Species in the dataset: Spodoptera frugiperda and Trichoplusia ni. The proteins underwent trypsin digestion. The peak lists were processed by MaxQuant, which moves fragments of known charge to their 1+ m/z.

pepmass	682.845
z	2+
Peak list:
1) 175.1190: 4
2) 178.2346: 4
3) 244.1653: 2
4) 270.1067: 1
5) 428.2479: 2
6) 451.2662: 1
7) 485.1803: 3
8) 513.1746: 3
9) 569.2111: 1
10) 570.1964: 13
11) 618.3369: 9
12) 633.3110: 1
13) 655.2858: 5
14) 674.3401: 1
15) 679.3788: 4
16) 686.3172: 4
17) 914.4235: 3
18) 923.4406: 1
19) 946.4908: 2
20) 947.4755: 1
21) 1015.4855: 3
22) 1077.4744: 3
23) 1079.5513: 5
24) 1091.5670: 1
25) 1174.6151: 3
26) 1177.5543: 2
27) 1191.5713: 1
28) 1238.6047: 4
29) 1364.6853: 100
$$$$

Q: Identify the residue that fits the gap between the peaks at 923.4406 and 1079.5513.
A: The spacing comes out at 156.1107. That corresponds to arginine (R), residue mass 156.1011.

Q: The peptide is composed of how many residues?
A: 11 residues long.

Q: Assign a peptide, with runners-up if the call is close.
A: GIDREDVEYLR
Confidence in the match: 99%

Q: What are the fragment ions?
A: y1 at 175.1190, y3 at 451.2662, y5 at 679.3788, y7 at 923.4406, y8 at 1079.5513, b6 at 686.3172, b8 at 914.4235, b9 at 1077.4744, y9-NH3 at 1177.5543, prec at 1364.6853